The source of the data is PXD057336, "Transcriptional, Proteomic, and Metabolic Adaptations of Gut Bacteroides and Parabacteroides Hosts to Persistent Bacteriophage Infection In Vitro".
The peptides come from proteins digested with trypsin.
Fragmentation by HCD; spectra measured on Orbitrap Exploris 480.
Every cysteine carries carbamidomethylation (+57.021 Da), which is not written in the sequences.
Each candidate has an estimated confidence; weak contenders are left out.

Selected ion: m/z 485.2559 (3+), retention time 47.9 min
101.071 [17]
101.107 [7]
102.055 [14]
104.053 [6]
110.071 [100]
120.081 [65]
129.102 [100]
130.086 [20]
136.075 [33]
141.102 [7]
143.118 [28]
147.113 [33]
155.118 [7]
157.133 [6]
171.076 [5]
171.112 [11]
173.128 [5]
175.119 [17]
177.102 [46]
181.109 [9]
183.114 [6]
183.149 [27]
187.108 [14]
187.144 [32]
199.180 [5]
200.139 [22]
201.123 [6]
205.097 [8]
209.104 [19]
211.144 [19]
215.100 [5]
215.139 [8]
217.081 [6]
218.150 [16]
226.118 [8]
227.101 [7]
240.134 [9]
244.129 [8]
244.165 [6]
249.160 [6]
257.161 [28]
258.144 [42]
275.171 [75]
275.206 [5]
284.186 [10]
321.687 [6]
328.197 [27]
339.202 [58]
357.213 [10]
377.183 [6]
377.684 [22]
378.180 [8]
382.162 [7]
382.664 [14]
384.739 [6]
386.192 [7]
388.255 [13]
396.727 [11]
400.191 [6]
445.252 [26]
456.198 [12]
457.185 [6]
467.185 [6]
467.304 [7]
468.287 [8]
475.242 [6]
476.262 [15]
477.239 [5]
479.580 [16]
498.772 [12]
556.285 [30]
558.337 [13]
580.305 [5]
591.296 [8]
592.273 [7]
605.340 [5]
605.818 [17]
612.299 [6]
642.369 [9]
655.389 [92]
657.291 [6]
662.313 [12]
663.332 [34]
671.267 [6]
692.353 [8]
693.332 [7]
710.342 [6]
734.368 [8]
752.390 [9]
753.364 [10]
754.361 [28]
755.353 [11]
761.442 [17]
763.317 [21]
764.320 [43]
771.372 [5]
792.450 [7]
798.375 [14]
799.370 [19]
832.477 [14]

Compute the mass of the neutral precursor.
The value is 1452.746 Da, the product of (m/z − 1.00728) and 3.

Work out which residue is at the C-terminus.
R, that is, arginine.

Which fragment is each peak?
a1 101.107 | immonium H 110.071 | immonium F 120.081 | y1 175.119 | b2-H2O 226.118 | b2-NH3 227.101 | b2 244.129 | y6²⁺ 328.197 | y7²⁺ 396.727 | b7²⁺ 400.191 | y4 445.252 | internal-DGFH 457.185 | p-NH3³⁺ 479.580 | y9²⁺ 498.772 | y10²⁺ 556.285 | y5 558.337 | y11²⁺ 605.818 | y6 655.389 | b6 662.313 | y12²⁺ 663.332 | a7 771.372 | y7 792.450 | b7 799.370

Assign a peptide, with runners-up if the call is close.
KDVDGFHPINVGR
Confidence in the match: 99%
Also possible: -

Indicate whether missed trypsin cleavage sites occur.
Total missed: 1 (after K1).

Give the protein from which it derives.
Bifunctional protein FolD (folD, Q8A7B8, Bacteroides thetaiotaomicron), residues 116 to 128 (not unique: other genes encoding it, 3).

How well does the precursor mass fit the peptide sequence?
The calculated m/z equals 485.2564; accordingly, the error equals -1.0 ppm.

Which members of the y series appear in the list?
y1, y4, y5, y6, y7, y9, y10, y11 and y12.